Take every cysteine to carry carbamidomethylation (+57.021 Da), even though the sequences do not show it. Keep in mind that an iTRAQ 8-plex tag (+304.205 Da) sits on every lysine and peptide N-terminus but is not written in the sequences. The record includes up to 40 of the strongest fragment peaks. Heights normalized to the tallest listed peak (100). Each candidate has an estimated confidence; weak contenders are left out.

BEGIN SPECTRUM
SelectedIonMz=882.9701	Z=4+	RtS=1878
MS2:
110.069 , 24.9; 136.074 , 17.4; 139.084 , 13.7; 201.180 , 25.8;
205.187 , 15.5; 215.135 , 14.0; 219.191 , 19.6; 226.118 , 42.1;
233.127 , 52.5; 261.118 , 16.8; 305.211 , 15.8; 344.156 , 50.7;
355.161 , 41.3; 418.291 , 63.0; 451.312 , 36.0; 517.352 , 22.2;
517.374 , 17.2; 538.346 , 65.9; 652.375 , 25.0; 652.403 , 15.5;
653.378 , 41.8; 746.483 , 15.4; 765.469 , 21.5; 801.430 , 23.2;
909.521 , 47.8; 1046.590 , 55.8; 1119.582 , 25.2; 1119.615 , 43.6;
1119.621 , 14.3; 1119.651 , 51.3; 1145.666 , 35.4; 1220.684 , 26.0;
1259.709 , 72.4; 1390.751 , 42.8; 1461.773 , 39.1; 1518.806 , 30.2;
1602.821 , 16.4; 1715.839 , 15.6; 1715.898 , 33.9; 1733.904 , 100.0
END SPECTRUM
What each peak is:
y1: 451.31
y2: 538.35
y3: 652.40
y4: 765.47
y7: 1119.62
y8: 1220.68
b1: 418.29
b2: 517.37
b4: 746.48
b5: 909.52
b6: 1046.59
b7: 1145.67
b8: 1259.71
b9: 1390.75
b10: 1461.77
b11: 1518.81
b13: 1733.90
b12-NH3: 1602.82
b12-H2O(2+): 801.43
b13-H2O: 1715.90
internal PQ: 226.12
internal AGTN: 344.16
internal PQE: 355.16
H immonium: 110.07
Y immonium: 136.07
whole tag: 305.21
Likeliest peptide: IVQTYHVNMAGTNPYTTITPQEINSK, high
Modified residues: only the fixed ones
Calculated monoisotopic mass: 3527.8544 Da
Error: -0.9 ppm
Intensity explained: 72%
Cleavages seen: 17 of 25
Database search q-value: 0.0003
Protein match: Actinin alpha 1 (ACTN1, A0ABI8ADT8)
Position in protein: 587-612
Species: Felis catus
Order taken from the database: Q3-T4, T12-N13, P14-I18, P20-E22

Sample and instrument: Sampled organism(s): Felis catus. Recorded for this sample: time: 7 days post-infection. Enzyme used for proteolysis: trypsin. The experiment used TripleTOF 5600 as its mass spectrometer.